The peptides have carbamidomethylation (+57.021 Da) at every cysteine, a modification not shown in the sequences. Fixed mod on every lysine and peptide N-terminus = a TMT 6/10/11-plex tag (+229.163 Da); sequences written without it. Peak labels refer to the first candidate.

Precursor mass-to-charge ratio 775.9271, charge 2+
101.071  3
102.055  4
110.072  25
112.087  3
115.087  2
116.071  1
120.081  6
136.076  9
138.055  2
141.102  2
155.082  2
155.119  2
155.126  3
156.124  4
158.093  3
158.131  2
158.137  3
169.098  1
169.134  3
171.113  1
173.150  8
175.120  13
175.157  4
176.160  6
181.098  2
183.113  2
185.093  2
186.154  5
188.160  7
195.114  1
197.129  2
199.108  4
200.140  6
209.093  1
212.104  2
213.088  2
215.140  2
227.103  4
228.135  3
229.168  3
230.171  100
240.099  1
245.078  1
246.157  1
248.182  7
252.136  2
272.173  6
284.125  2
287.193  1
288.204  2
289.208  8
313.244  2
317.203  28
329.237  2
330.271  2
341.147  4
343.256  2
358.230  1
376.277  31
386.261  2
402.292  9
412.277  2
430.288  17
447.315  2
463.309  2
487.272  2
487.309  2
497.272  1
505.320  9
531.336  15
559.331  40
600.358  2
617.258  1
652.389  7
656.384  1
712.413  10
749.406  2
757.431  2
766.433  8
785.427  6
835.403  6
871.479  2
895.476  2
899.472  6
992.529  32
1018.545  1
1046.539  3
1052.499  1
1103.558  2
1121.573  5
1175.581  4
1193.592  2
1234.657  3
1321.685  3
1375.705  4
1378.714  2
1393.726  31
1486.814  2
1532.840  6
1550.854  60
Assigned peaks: 376.277: y1, 505.320: y2, 652.389: y3, 766.433: y4, 895.476: y5, 992.529: y6, 1121.573: y7, 1234.657: y8, 317.203: b1, 430.288: b2, 559.331: b3, 656.384: b4, 785.427: b5, 899.472: b6, 1046.539: b7, 1175.581: b8, 487.309: y2-H2O, 749.406: y4-NH3, 1103.558: y7-H2O, 412.277: b2-H2O, 289.208: a1, 402.292: a2, 531.336: a3, 757.431: a5, 871.479: a6, 1018.545: a7, 1550.854: parent, 341.147: int PEN, 617.258: int PENFE, 102.055: E immonium, 120.081: F immonium, 230.171: cleaved tag
Candidate: SLEPENFEK 99%
Mods: only the fixed ones
Monoisotopic mass: 1549.8394 Da
Precursor mass error: +0.2 ppm
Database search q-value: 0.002
Protein: Ubiquitin carboxyl-terminal hydrolase isozyme L5 (UCHL5, Q9Y5K5)
Residues: 37-45
Protein's organism: Homo sapiens
Measured neutral mass: 1549.840 Da
Order not shown by the fragments: none

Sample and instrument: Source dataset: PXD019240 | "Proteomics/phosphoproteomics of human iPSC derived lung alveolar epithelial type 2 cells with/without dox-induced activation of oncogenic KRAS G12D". Species of origin: Homo sapiens. The sample: strain: iPSC line with NKX2-1 GFP and SFTPC tdTomato reporters; material: iPSC-derived alveolar epithelial type 2 cells; genotype: doxycycline-inducible KRAS G12D in AAVS1; extract: whole proteome; tmt mix: doxycycline vs vehicle. Protease used: trypsin. Analysis was carried out on Q Exactive HF-X. Multiply charged fragments may be listed at their singly charged m/z, since the data were charge-deconvoluted.